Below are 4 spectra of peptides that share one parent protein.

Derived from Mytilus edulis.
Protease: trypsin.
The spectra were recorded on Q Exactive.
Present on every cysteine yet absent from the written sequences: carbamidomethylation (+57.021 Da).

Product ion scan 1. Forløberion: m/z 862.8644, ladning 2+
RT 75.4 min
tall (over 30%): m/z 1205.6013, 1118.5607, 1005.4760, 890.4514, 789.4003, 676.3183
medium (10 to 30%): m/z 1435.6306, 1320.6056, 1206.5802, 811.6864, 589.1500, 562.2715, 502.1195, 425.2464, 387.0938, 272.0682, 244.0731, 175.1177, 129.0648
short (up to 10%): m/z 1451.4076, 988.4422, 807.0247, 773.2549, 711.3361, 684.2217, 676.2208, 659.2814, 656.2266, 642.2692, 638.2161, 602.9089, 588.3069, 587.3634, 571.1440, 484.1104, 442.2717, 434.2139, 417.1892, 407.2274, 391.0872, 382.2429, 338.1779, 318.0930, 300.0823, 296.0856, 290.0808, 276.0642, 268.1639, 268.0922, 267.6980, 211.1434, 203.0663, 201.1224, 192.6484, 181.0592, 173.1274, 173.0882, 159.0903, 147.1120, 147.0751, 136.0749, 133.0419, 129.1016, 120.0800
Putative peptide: ECDDSLDTINQCVR
Certainty: very high
Ion assignments: [(1005.4760, "y8"), (676.3183, "y5"), (890.4514, "y7"), (1118.5607, "y9"), (1205.6013, "y10"), (789.4003, "y6"), (1435.6306, "y12"), (175.1177, "y1"), (562.2715, "y4"), (1320.6056, "y11"), (589.1500, "b5-H2O"), (272.0682, "b2-H2O"), (387.0938, "b3-H2O"), (502.1195, "b4-H2O"), (988.4422, "y8-NH3"), (318.0930, "int DDS"), (434.2139, "y3"), (659.2814, "y5-NH3"), (173.1274, "int SL-CO"), (300.0823, "int DDS-H2O"), (417.1892, "y3-NH3"), (276.0642, "int CD"), (290.0808, "b2"), (203.0663, "int DS"), (201.1224, "int SL"), (133.0419, "imm(C(cam))")]

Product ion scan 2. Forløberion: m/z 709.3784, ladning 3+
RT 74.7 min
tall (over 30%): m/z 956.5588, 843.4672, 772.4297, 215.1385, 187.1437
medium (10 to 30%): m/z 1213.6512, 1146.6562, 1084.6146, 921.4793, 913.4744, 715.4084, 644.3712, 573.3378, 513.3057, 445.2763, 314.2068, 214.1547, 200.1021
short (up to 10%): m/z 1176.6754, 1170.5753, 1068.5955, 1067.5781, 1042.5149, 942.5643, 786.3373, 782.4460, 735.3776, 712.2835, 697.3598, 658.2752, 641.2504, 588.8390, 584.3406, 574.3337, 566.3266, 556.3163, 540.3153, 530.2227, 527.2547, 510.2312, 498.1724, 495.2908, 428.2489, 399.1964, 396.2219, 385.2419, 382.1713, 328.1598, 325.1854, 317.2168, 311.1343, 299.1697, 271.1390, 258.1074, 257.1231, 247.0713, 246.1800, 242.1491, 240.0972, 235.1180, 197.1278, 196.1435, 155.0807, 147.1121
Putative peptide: TLVAGAASNQEQLAGAAQQAVK
Certainty: very high
Ion assignments: [(772.4297, "y8"), (843.4672, "y9"), (187.1437, "a2"), (215.1385, "b2"), (956.5588, "y10"), (644.3712, "y6"), (314.2068, "b3"), (715.4084, "y7"), (913.4744, "b10"), (513.3057, "b6"), (200.1021, "int AQ"), (1084.6146, "y11"), (1213.6512, "y12"), (445.2763, "y4"), (573.3378, "y5"), (214.1547, "int QL-CO"), (584.3406, "b7"), (197.1278, "b2-H2O"), (1042.5149, "b11"), (399.1964, "int AAQQ"), (147.1121, "y1"), (1067.5781, "y11-NH3"), (328.1598, "int AQQ"), (271.1390, "int AAQ"), (495.2908, "b6-H2O"), (258.1074, "int QE"), (428.2489, "y4-NH3"), (240.0972, "int QE-H2O"), (1170.5753, "b12"), (566.3266, "b7-H2O"), (242.1491, "int QL"), (299.1697, "int QAV"), (556.3163, "y5-NH3"), (317.2168, "y3"), (385.2419, "b4"), (257.1231, "int QQ"), (246.1800, "y2")]

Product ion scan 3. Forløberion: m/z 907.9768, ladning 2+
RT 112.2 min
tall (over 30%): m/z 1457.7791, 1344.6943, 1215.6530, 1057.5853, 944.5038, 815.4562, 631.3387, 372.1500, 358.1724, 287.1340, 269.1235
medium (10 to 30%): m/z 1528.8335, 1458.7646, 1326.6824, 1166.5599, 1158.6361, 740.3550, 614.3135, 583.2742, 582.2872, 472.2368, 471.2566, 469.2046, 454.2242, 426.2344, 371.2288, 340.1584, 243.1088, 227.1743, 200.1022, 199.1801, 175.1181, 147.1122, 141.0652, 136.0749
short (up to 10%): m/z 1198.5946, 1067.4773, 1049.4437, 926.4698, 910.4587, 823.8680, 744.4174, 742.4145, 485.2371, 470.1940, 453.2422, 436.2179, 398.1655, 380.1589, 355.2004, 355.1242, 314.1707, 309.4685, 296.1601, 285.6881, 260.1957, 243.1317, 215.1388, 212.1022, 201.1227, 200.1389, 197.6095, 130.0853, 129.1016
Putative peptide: GTQALEGTIEAINQEIK
Certainty: very high
Ion assignments: [(1215.6530, "y11"), (1344.6943, "y12"), (631.3387, "y5"), (944.5038, "y8"), (269.1235, "b3-H2O"), (287.1340, "b3"), (358.1724, "b4"), (815.4562, "y7"), (1057.5853, "y9"), (1457.7791, "y13"), (372.1500, "int NQE"), (1326.6824, "y12-H2O"), (583.2742, "b6-NH3"), (141.0652, "b2-H2O"), (147.1122, "y1"), (614.3135, "y5-NH3"), (471.2566, "b5"), (454.2242, "b5-NH3"), (1158.6361, "y10"), (371.2288, "y3-H2O"), (340.1584, "b4-H2O"), (740.3550, "b8-H2O"), (200.1022, "int QA"), (582.2872, "b6-H2O"), (243.1088, "int NQ"), (744.4174, "y6"), (314.1707, "int ALE"), (215.1388, "int TI"), (129.1016, "y1-H2O"), (485.2371, "int INQE"), (453.2422, "b5-H2O"), (260.1957, "y2"), (130.0853, "y1-NH3"), (243.1317, "int LE"), (296.1601, "int ALE-H2O")]

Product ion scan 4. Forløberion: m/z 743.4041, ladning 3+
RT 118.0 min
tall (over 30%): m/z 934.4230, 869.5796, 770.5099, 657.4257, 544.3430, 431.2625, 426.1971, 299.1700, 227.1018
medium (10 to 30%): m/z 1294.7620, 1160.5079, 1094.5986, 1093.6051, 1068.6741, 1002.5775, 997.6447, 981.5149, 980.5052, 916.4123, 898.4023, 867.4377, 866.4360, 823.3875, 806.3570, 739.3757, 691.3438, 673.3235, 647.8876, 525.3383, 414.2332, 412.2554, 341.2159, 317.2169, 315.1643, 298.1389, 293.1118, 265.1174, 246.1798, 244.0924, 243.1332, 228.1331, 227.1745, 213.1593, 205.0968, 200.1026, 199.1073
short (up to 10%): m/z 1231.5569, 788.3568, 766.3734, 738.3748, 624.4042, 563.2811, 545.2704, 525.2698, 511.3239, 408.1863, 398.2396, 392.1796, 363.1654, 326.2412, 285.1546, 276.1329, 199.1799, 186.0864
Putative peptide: FGASSLGADQPEAQVLLINAVK
Certainty: very high
Ion assignments: [(770.5099, "y7"), (657.4257, "y6"), (869.5796, "y8"), (544.3430, "y5"), (934.4230, "b10"), (227.1018, "int PE"), (426.1971, "int QPEA"), (431.2625, "y4"), (299.1700, "int AQV"), (1068.6741, "y10"), (412.2554, "int AQVL"), (298.1389, "int PEA"), (244.0924, "int DQ"), (806.3570, "b9"), (997.6447, "y9"), (205.0968, "b2"), (1294.7620, "y12"), (199.1073, "int PE-CO"), (916.4123, "b10-H2O"), (341.2159, "int QVL"), (228.1331, "int QV"), (213.1593, "int VL"), (1160.5079, "b12"), (673.3235, "b8-H2O"), (246.1798, "y2"), (414.2332, "y4-NH3"), (317.2169, "y3"), (691.3438, "b8"), (200.1026, "int AQ"), (647.8876, "y12++"), (227.1745, "int LL"), (788.3568, "b9-H2O"), (285.1546, "int NAV"), (363.1654, "b4"), (186.0864, "int NA"), (398.2396, "int INAV"), (276.1329, "b3"), (1231.5569, "b13"), (199.1799, "int LL-CO"), (545.2704, "b6-H2O"), (326.2412, "int VLL"), (563.2811, "b6")]

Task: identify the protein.
TLN (MEDL_3170, A0A8S3PY79).

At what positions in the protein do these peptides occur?
ECDDSLDTINQCVR (45-58), TLVAGAASNQEQLAGAAQQAVK (416-437), FGASSLGADQPEAQVLLINAVK (448-469), GTQALEGTIEAINQEIK (526-542).

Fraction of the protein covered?
Sequence coverage is 8% (75 of 977 residues).